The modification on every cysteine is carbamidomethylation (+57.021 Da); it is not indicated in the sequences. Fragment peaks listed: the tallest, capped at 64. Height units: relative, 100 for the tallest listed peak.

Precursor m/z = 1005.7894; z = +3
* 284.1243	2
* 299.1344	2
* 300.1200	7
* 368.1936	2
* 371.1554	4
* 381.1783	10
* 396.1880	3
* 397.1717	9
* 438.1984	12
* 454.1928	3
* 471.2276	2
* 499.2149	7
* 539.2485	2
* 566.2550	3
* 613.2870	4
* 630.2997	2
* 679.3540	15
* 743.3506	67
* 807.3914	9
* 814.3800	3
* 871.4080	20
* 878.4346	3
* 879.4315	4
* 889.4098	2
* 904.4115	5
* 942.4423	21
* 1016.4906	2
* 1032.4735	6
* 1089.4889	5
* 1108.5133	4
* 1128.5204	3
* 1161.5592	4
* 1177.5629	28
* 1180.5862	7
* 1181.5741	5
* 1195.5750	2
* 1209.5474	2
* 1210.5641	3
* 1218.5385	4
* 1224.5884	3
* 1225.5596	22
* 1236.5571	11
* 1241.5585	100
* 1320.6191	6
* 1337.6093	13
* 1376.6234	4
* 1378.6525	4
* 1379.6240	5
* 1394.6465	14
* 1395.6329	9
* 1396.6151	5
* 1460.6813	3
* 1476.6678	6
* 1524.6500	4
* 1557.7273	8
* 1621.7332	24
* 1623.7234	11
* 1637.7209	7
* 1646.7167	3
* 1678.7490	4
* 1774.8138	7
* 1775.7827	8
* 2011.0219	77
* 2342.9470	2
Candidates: {"GAP(ox)GPPGPSGP(ox)QGFTGPPGEP(ox)GEAGAP(ox)GPM(ox)GPR": "20%", "GAP(ox)GPPGP(ox)SGPQGFTGPPGEP(ox)GEAGAP(ox)GPM(ox)GPR": "20%"}
Localization is not certain.
Peak annotations for the first candidate:
ion	m/z
internal PGE	284.1243
b4	299.1344
internal GEP(ox)	300.1200
a5	368.1936
internal P(ox)GEA	371.1554
internal PPGE	381.1783
b5	396.1880
internal PGEP(ox)	397.1717
internal PGEP(ox)G	454.1928
internal P(ox)GEAGA	499.2149
y6-NH3	613.2870
y6	630.2997
y7-CH4SO	679.3540
y7	743.3506
y8	814.3800
y9	871.4080
b11	904.4115
y10	942.4423
b12	1032.4735
b13	1089.4889
y12	1128.5204
y13-CH4SO	1177.5629
b14-H2O	1218.5385
b14	1236.5571
y13	1241.5585
b15	1337.6093
b16-H2O	1376.6234
b16	1394.6465
y16-CH4SO	1460.6813
y16	1524.6500
y17-CH4SO	1557.7273
y17	1621.7332
y18	1678.7490
b20	1774.8138

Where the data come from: Organism: Danio rerio. Recorded for this sample: material: regenerating mandible tissue. The peptides result from digestion with trypsin. Measurements were performed with Q Exactive HF as the instrument. Processing: isotope clusters collapsed and converted to charge 1; other peaks left as measured.